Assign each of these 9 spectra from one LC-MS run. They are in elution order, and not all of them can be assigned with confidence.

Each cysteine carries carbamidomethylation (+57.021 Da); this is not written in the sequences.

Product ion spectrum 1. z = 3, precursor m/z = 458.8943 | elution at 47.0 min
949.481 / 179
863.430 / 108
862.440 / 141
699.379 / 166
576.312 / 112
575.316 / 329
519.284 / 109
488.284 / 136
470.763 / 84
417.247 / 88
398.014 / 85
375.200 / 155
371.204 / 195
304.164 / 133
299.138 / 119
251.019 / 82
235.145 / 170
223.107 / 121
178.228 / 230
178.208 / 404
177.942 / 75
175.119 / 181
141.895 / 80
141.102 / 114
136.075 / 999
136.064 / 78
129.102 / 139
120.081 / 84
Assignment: unidentified

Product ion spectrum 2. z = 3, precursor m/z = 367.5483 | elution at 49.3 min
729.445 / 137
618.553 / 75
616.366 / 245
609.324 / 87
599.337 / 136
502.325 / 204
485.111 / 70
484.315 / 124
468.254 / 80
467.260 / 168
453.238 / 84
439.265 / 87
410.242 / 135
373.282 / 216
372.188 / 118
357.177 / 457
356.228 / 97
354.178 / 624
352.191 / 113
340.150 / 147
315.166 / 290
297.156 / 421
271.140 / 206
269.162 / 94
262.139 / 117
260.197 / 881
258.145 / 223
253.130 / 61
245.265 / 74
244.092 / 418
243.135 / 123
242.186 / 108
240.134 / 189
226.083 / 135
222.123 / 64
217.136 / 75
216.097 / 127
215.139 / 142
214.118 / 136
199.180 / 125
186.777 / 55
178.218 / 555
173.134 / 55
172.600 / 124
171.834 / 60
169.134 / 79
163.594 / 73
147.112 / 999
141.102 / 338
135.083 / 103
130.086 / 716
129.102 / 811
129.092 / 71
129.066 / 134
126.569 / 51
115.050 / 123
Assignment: unassigned

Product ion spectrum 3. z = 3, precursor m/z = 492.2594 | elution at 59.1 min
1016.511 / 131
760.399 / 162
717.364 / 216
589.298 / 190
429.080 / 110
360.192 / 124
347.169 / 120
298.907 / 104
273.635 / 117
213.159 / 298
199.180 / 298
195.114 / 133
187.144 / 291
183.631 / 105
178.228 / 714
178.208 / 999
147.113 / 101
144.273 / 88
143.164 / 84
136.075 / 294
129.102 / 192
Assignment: unidentified

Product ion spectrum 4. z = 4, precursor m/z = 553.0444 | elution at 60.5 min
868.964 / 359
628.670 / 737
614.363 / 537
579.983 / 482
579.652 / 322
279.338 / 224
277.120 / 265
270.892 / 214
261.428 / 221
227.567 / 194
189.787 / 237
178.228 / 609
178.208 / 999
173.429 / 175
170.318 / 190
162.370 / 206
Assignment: EPVFEFVRPPPYHPK[GG]QK, probability 50% / anything else, probability 50%
Peak labels: y4+ at 614.36, y13++ at 868.96, y13+++ at 579.65, y14+++ at 628.67, y13+++ 13C at 579.98

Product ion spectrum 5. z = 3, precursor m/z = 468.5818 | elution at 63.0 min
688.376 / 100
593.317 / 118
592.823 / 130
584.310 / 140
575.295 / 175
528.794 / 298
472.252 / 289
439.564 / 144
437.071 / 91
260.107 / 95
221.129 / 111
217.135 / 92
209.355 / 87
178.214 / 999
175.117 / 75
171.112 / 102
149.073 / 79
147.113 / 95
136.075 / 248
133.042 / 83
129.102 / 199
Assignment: unassigned

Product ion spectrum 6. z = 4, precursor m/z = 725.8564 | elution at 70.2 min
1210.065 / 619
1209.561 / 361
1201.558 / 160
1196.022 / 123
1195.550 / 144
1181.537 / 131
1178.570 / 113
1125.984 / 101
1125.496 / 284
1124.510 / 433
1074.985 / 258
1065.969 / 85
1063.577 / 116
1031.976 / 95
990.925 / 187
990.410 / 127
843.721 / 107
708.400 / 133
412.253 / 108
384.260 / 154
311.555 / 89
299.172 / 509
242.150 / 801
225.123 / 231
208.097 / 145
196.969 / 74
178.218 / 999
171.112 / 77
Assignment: unknown

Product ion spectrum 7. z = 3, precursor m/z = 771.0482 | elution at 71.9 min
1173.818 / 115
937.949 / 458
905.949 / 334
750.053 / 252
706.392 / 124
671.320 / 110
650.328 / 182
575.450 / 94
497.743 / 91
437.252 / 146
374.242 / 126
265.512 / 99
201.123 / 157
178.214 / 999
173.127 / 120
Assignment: not identified

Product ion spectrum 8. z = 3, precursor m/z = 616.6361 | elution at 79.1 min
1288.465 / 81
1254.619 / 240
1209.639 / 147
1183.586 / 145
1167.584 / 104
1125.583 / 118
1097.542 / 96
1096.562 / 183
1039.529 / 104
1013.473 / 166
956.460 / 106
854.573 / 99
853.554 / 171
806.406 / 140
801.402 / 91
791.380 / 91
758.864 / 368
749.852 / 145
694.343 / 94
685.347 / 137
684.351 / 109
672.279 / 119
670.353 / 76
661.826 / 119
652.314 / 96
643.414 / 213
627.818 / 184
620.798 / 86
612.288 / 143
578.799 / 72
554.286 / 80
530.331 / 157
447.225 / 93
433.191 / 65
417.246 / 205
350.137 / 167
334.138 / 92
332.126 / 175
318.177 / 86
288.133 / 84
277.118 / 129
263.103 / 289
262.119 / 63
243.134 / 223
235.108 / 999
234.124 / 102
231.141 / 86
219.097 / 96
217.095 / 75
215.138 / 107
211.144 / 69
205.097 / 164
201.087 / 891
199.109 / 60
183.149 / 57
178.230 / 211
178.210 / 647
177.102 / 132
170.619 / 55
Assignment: unidentified

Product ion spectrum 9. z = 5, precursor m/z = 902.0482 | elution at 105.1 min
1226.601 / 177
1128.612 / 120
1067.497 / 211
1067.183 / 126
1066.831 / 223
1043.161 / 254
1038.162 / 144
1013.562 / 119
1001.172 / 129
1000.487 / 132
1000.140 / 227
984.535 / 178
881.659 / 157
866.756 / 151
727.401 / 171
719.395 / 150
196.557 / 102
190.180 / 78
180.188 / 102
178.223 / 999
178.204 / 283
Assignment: no reliable match

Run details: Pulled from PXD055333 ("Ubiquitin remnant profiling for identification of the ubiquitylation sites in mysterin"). Organism: Homo sapiens. The study maps ubiquitylation sites in the ubiquitin ligase mysterin by ubiquitin remnant (K-ε-GG) profiling. HEK293T cells transiently expressed FLAG-tagged wild-type mysterin or its RING finger, RZ finger, ATPase, or combined mutants, or an empty mock control, each in duplicate. Sample conditions: strain: HEK293T; material: cells; genotype: mysterin ATPase mutant (K2426A/K2775A) overexpression; extract: K-ε-GG ubiquitin remnant peptide enrichment. enzyme=trypsin. MS instrument: Orbitrap Fusion Lumos | fragmentation: HCD.